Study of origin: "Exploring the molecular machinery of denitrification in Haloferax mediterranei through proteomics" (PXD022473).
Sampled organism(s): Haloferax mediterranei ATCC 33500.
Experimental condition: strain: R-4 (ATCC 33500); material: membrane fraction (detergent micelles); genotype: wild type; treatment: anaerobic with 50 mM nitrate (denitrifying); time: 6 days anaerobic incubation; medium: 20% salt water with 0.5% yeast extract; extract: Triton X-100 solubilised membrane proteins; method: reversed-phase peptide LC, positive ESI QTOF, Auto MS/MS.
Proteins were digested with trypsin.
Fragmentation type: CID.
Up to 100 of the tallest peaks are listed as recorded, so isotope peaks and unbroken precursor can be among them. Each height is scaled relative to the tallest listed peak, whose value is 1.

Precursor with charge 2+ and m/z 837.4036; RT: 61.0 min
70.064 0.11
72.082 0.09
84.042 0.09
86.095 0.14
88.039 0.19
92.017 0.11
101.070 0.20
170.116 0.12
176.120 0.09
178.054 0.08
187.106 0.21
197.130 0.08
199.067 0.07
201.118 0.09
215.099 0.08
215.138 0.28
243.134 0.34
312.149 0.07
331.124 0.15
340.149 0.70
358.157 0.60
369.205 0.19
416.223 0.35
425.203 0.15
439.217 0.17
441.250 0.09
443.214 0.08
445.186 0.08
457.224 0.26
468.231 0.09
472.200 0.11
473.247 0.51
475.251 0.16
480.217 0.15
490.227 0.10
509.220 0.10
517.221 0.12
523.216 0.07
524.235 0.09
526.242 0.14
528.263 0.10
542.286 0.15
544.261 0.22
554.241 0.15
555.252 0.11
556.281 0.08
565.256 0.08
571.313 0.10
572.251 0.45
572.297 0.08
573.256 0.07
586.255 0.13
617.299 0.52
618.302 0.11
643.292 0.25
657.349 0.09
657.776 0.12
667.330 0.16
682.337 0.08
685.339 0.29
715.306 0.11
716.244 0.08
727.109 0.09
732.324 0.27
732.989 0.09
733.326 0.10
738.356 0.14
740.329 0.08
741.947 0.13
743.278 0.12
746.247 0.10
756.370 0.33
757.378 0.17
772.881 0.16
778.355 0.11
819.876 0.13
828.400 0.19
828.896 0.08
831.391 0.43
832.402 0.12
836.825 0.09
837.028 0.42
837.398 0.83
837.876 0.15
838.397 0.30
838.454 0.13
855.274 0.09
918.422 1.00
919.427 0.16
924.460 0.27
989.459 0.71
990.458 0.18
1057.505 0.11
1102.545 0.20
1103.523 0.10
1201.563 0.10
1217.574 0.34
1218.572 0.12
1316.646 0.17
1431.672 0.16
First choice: ELDVDLASVDGSGPSGR
Reliability: 99%
Other possibilities: n/a
Modifications: none
Error: +1.3 ppm
Matched intensity: 65%
Cleavages seen: 12 of 16
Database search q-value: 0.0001
Organism: Haloferax mediterranei
Residues whose order the peaks leave open: G11-S12, P14-R17
Peak identities: 70.064 is imm(P) | 72.082 is imm(V) | 86.095 is imm(L/I) | 88.039 is imm(D) | 187.106 is internal SV | 215.138 is a2 | 243.134 is b2 | 340.149 is b3-H2O | 358.157 is b3 | 416.223 is y4 | 439.217 is b4-H2O | 443.214 is internal LDVD | 457.224 is b4 | 473.247 is y5 | 544.261 is a5 | 554.241 is b5-H2O | 572.251 is b5 | 573.256 is b5 13C | 617.299 is y7 | 618.302 is y7 13C | 667.330 is b6-H2O | 685.339 is b6 | 715.306 is y8-NH3 | 732.324 is y8 | 733.326 is y8 13C | 738.356 is b7-H2O | 756.370 is b7 | 757.378 is b7 13C | 772.881 is y16++ | 828.400 is p-H2O++ | 828.896 is p-H2O++ 13C | 831.391 is y9 | 837.398 is p++ | 918.422 is y10 | 919.427 is y10 13C | 924.460 is b9-H2O | 989.459 is y11 | 990.458 is y11 13C | 1057.505 is b10 | 1102.545 is y12 | 1201.563 is b12 | 1217.574 is y13 | 1218.572 is y13 13C | 1316.646 is y14 | 1431.672 is y15